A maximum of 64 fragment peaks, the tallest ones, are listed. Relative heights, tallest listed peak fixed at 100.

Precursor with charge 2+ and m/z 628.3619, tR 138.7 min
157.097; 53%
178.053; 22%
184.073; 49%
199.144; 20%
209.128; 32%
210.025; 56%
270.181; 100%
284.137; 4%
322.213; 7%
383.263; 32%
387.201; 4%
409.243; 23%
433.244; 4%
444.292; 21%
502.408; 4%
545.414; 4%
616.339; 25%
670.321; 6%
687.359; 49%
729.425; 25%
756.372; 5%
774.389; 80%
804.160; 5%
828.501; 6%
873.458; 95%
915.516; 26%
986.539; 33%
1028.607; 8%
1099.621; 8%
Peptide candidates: {"(carb)-LLIVSPWTQR": 0.90}
Precursor error: +0.6 ppm; Share of listed intensity explained: 58%; Cleavages seen: 5 of 9; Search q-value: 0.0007; Precursor neutral mass: 1254.709 Da; Order taken from the database: P6-R10
Interpreted peaks: 157.097 [b1]; 270.181 [b2]; 284.137 [internal PW]; 383.263 [b3]; 387.201 [y3-NH3]; 687.359 [y5]; 756.372 [y6-H2O]; 774.389 [y6]; 873.458 [y7]; 986.539 [y8]; 1099.621 [y9]

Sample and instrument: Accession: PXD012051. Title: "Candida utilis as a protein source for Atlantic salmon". The sample originates from Salmo salar. Sample conditions: material: blood plasma. The protease used was trypsin. Instrument of acquisition: Q Exactive.